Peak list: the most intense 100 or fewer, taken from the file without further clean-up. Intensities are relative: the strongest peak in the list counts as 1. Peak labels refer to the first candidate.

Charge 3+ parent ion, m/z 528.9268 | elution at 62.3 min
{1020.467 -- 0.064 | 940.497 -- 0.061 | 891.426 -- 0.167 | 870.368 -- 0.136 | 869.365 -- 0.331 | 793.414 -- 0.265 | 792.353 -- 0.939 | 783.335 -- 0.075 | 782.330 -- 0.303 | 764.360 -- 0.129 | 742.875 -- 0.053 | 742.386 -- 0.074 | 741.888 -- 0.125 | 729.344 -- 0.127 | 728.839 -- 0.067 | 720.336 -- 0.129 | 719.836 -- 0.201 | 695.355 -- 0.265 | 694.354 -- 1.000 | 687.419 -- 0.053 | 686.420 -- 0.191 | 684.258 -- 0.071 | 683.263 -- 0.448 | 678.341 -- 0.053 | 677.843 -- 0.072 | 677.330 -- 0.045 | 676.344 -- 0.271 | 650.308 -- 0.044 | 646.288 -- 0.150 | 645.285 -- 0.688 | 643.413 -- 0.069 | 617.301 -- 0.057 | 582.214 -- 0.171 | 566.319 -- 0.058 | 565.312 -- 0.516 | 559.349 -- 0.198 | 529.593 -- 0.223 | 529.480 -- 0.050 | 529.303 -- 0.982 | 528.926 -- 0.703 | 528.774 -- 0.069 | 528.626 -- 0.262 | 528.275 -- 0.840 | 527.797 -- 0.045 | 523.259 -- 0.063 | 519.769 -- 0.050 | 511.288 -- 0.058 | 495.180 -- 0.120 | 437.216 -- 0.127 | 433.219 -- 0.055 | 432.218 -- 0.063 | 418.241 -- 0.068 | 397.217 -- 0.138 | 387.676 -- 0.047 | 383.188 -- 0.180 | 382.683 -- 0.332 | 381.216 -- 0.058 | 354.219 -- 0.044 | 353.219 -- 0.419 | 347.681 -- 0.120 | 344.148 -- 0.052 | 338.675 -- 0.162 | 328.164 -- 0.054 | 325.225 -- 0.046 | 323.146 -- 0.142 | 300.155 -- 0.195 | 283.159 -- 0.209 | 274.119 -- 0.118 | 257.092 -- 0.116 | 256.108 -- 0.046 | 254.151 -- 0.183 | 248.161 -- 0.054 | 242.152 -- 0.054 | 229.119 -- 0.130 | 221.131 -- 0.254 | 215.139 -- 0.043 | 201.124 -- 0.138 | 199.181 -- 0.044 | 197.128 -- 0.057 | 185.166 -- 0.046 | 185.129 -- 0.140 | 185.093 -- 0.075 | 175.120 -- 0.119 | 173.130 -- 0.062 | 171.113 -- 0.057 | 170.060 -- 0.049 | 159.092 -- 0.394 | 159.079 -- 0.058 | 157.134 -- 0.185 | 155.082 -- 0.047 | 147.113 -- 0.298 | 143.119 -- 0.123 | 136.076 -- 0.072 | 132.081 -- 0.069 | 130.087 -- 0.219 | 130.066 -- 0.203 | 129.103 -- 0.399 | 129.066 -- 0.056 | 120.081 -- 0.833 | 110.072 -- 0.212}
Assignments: 120.081 F immonium, 129.103 y1-18, 130.087 y1-17, 147.113 y1, 201.124 VE-28 internal, 229.119 VE internal, 283.159 y4^2, 323.146 b5^2, 338.675 y5-18^2, 347.681 y5^2, 387.676 b6-18^2, 397.217 y6^2, 418.241 y3, 433.219 EFR internal, 523.259 precursor-17^3, 528.926 precursor^3, 565.312 y4, 566.319 y4 13C, 645.285 b5, 646.288 b5 13C, 676.344 y5-18, 677.330 y5-17, 677.843 y10^2, 678.341 y10^2 13C, 694.354 y5, 695.355 y5 13C, 719.836 b11^2, 720.336 b11^2 13C, 764.360 a6, 792.353 b6, 793.414 y6, 891.426 b7, 940.497 y7, 1020.467 b8
Interpretation: TEREQ[+0.9840]FVEFRDK (prob. 0.98)
Mods: deamidation on Q5
Calculated monoisotopic mass: 1583.7580 Da
Precursor error: +0.4 ppm
Backbone bonds with an ion: 7 of 11
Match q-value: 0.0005
Protein: Calumenin (Calu, O35887)
Position in protein: 232-243
Species: Mus musculus

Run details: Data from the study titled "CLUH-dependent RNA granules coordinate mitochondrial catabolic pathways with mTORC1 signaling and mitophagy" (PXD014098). The biological source of the sample is Mus musculus. The protein sample was treated with trypsin for digestion. Fragmentation by HCD; spectra measured on Q Exactive.